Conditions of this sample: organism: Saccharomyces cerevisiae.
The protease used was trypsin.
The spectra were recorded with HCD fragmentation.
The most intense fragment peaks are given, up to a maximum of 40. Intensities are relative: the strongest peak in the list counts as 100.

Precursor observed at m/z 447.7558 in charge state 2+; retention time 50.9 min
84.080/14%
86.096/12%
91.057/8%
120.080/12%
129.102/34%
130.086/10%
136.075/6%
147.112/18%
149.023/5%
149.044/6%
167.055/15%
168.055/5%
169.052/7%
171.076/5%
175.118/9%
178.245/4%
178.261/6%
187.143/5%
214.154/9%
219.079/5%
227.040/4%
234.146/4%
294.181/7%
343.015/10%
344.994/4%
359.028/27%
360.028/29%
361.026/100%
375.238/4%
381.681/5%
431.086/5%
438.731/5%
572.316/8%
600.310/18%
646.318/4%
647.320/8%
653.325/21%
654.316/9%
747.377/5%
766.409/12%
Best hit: KIYDVTR
Probability correct: 90%
Other contenders: none
Mods: none
Chemical formula: C40H67N11O12
Error: -0.0 ppm
Backbone bonds with an ion: 4 of 6
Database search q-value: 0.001
Fragment ions:
  175.118 y1 +R
  375.238 y3 +VT
  653.325 y5 +YD
  766.409 y6 +I
  84.080 K-NH3 immonium
  86.096 L/I immonium
  136.075 Y immonium